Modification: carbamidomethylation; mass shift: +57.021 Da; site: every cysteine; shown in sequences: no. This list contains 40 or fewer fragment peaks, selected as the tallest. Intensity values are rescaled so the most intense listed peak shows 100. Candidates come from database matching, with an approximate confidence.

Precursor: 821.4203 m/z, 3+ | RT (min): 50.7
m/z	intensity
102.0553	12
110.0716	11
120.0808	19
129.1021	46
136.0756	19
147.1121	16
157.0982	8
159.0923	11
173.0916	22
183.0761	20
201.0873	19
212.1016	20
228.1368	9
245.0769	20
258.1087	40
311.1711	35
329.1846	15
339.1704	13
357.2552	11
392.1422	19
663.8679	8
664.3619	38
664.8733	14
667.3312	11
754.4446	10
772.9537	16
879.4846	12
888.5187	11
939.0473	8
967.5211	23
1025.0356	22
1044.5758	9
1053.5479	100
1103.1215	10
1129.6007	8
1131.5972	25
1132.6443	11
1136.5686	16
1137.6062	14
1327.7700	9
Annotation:
147.1121: y1
772.9537: y13++
967.5211: y17++
1025.0356: y18++
1053.5479: y19++
1131.5972: y21++
201.0873: b2
258.1087: b3
129.1021: y1-H2O
879.4846: y15-H2O++
183.0761: b2-H2O
339.1704: b4-H2O
102.0553: a1
173.0916: a2
157.0982: GV internal
120.0808: Imm-F
Call: EAGVGN[Deamidated]GTCAPVRLPFSGFRLQK (high, 90%)
Mods: deamidation on N6; Molecular formula: C108H172N32O32S; Calculated mass: 2461.2536 Da; Intensity explained: 54%; Backbone bonds with an ion: 7 of 22; Organism: Homo sapiens; Order not fixed by the main ion series: E1-A2, G7-A10, P11-Q22

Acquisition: The biological source of the sample is Homo sapiens. Protease: trypsin. Method used for fragmentation: HCD.